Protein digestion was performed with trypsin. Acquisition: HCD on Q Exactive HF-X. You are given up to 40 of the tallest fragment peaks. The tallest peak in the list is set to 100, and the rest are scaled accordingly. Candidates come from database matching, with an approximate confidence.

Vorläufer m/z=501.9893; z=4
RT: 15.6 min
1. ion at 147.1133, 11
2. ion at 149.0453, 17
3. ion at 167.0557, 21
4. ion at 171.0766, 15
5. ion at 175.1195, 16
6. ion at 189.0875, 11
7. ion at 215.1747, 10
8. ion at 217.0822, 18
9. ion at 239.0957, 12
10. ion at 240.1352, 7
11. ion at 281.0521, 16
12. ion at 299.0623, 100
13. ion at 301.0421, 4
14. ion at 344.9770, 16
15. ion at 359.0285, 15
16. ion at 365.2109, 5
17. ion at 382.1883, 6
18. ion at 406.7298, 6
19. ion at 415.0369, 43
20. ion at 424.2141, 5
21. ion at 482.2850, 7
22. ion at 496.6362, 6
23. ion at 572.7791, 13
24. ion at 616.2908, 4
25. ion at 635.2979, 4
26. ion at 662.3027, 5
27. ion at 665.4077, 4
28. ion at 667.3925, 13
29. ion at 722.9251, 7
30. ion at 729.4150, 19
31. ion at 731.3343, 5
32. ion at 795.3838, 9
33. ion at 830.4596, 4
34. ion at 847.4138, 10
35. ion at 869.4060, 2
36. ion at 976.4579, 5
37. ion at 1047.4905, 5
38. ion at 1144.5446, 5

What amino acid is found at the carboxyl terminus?
K, lysine.

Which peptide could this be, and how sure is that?
* TDAQKTESPAEGKEQEEK - 99%

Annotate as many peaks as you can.
  147.1133 y1
  189.0875 a2
  217.0822 b2
  382.1883 y10 3+
  424.2141 y7 2+
  572.7791 y10 2+
  616.2908 y11 2+
  635.2979 y17 3+
  662.3027 y5
  731.3343 y13 2+
  795.3838 y14 2+
  847.4138 y7
  976.4579 y8
  1047.4905 y9
  1144.5446 y10

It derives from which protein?
Matrin-3 (Matr3, Q8K310), residues 612 to 629 (shared; other genes: 1).

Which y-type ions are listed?
y1, y5, y7, y8, y9, y10, y11, y13, y14 and y17.